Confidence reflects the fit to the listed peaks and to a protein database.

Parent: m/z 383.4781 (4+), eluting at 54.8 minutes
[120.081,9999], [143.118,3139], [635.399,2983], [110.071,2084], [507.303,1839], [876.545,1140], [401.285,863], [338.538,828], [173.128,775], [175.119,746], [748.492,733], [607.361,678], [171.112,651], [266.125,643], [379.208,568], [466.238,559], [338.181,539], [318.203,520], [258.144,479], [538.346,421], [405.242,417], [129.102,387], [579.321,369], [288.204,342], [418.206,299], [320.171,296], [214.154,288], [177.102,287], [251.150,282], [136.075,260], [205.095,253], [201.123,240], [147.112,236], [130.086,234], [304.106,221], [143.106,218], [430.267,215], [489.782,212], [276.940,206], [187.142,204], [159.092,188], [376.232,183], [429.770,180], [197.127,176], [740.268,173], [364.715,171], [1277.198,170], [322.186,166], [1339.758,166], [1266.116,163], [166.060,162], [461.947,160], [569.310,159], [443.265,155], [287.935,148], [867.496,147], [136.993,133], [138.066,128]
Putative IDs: {"FGISIHQIPHLLR": 0.99}
PTMs: none; Elemental formula: C72H115N21O16; Mass error: +0.1 ppm; Explained intensity: 86%
Ions assigned:
[120.081,9999] "imm(F)", [143.118,3139] "int. GI-28", [635.399,2983] "y5", [110.071,2084] "imm(H)", [507.303,1839] "y8(2+)", [876.545,1140] "y7", [401.285,863] "y3", [338.538,828] "y8(3+)", [173.128,775] "int. IS-28", [175.119,746] "y1", [748.492,733] "y6", [607.361,678] "y10(2+)", [171.112,651] "int. GI", [266.125,643] "int. HQ", [379.208,568] "int. IHQ", [466.238,559] "int. SIHQ", [338.181,539] "int. SIH", [318.203,520] "y5(2+)", [258.144,479] "int. GIS", [538.346,421] "y4", [405.242,417] "y10(3+)", [129.102,387] "none", [579.321,369] "none", [288.204,342] "y2", [418.206,299] "none", [320.171,296] "int. SIH-18", [214.154,288] "none", [177.102,287] "a2", [251.150,282] "int. IH", [136.075,260] "none", [205.095,253] "b2", [201.123,240] "int. IS", [147.112,236] "none", [130.086,234] "none", [304.106,221] "none", [143.106,218] "none", [430.267,215] "y7-17(2+)", [489.782,212] "none", [276.940,206] "none", [187.142,204] "none", [159.092,188] "none", [376.232,183] "y9(3+)", [429.770,180] "none", [197.127,176] "none", [740.268,173] "none", [364.715,171] "none", [1277.198,170] "none", [322.186,166] "none", [1339.758,166] "b12-17", [1266.116,163] "none", [166.060,162] "none", [461.947,160] "y12(3+)", [569.310,159] "none", [443.265,155] "none", [287.935,148] "none", [867.496,147] "none", [136.993,133] "none", [138.066,128] "none"

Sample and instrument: Organism(s): Maribacter sp. MAR_2009_72. Sample details: strain: MAR_2009_72 (DSM 29384); material: cells; medium: HaHa_100V with 0.3 g/L casamino acids; treatment: galactose; dose: 2 g/L; time: harvest at OD600 0.25. Proteins were digested with trypsin. Fragment spectra were generated by HCD and measured on Q Exactive HF.